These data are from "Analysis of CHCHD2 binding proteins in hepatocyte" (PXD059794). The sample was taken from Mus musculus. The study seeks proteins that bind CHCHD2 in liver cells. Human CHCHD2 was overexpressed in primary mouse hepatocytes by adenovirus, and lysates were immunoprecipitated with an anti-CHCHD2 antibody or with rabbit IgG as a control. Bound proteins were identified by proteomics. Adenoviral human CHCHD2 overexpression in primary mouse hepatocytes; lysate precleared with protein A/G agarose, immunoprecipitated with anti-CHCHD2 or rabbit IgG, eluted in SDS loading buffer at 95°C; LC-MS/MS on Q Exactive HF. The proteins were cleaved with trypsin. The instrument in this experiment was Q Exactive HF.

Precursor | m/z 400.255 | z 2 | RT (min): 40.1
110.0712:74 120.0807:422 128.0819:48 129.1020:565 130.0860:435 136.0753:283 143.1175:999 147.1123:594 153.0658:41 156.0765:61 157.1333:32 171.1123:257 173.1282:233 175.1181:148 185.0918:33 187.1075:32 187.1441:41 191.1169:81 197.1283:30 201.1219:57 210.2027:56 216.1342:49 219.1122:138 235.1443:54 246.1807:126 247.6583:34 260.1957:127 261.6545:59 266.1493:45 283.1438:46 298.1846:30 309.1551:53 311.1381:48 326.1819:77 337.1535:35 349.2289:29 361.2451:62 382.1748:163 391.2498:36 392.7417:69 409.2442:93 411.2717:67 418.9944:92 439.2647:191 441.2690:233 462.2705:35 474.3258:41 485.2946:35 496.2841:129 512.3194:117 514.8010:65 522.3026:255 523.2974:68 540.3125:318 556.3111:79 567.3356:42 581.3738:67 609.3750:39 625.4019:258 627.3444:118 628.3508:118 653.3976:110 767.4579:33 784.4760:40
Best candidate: SKPLNLK (55%)
Precursor neutral mass: 798.495 Da
Assigned peaks: 129.1020 is y1-H2O, 130.0860 is y1-NH3, 147.1123 is y1, 216.1342 is b2, 260.1957 is y2, 261.6545 is b5-H2O++, 391.2498 is precursor-H2O++, 409.2442 is b4-NH3, 512.3194 is a5, 522.3026 is b5-H2O, 540.3125 is b5, 625.4019 is a6, 653.3976 is b6